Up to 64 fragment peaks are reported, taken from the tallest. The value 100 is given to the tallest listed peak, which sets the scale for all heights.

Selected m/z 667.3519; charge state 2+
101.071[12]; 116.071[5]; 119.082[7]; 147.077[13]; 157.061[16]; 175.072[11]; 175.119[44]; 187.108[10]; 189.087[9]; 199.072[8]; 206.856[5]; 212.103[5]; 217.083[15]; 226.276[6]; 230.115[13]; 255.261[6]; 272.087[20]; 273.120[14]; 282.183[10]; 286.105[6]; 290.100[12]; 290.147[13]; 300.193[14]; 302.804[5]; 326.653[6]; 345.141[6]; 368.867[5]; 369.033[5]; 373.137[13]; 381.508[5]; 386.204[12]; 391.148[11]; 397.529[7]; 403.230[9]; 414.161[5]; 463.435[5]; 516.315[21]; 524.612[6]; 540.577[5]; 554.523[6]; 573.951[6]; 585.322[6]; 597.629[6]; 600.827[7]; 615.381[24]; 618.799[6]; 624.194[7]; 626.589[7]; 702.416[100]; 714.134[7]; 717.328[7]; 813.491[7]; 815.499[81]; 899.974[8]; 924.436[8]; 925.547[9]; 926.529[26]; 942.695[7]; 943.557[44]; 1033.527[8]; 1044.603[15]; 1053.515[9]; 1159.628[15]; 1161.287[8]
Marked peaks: 175.12 [y1+ +R], 290.15 [y2+ +D], 403.23 [y3+ +L], 516.32 [y4+ +L], 615.38 [y5+ +V], 702.42 [y6+ +S], 815.50 [y7+ +L], 943.56 [y8+ +Q], 1044.60 [y9+ +T], 1159.63 [y10+ +D], 175.07 [b2+ +SS], 290.10 [b3+ +D], 391.15 [b4+ +T], 273.12 [y2-NH3+], 386.20 [y3-NH3+], 925.55 [y8-H2O+], 926.53 [y8-NH3+], 157.06 [b2-H2O+], 272.09 [b3-H2O+], 373.14 [b4-H2O+], 147.08 [a2+], 187.11 [int. SV], 189.09 [int. DT-CO], 199.07 [int. DT-H2O], 212.10 [int. TQ-H2O], 217.08 [int. DT], 230.12 [int. TQ], 282.18 [int. LSV-H2O], 300.19 [int. LSV], 345.14 [int. DTQ], 101.07 [imm Q]
Peptide: SSDTQLSVLLDR - 99%
Formula: C55H96N16O22
Calculated monoisotopic mass: 1332.6885 Da
Share of listed intensity explained: 75%
Cleavages seen: 10 of 11
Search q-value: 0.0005
Protein's organism: Mytilus galloprovincialis

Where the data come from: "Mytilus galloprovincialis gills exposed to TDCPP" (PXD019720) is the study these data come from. Derived from Mytilus galloprovincialis. The sample: run type: fraction series; material: gills; mixed conditions: control, solvent control (acetone) and TDCPP 10 µg/L at 7 and 28 days; extract: high pH reversed-phase peptide fraction; fraction: fraction 1. Protease: trypsin. Mass spectrometer: LTQ Orbitrap Elite.